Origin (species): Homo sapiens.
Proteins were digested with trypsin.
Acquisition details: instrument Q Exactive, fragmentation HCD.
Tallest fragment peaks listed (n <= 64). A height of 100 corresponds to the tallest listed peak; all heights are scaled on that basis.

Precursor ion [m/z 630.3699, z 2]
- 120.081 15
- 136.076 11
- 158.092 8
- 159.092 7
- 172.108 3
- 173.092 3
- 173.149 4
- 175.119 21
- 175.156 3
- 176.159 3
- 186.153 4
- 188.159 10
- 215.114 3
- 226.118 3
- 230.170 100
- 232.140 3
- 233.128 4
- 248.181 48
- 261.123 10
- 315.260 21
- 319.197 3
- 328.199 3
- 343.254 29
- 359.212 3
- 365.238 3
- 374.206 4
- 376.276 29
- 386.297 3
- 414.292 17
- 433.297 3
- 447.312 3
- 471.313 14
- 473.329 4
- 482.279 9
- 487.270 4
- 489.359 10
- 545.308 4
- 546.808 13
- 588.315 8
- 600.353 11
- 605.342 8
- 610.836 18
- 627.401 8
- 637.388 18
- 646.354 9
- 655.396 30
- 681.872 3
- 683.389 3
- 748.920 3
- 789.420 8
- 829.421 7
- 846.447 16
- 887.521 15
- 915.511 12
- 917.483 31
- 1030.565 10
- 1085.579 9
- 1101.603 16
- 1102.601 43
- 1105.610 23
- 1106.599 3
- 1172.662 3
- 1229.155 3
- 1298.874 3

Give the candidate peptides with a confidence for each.
[+229.1629]-LAGPSPYLGR, 99%

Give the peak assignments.
y1 175.119 | y2 232.140 | y5 605.342 | y7 789.420 | y8 846.447 | y9 917.483 | b1 343.254 | b2 414.292 | b3 471.313 | b5 655.396 | b7 915.511 | y1-NH3 158.092 | y2-NH3 215.114 | y3-NH3 328.199 | y5-NH3 588.315 | y8-NH3 829.421 | b5-H2O 637.388 | a1 315.260 | a2 386.297 | a5 627.401 | a7 887.521 | int(AGP) 226.118 | int(PYL) 374.206 | immonium Y 136.076 | cleaved tag 230.170

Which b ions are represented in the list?
b1, b2, b3, b5 and b7.

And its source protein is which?
Endonuclease/exonuclease/phosphatase family domain-containing protein 1 (EEPD1, Q7L9B9), residues 381 to 390.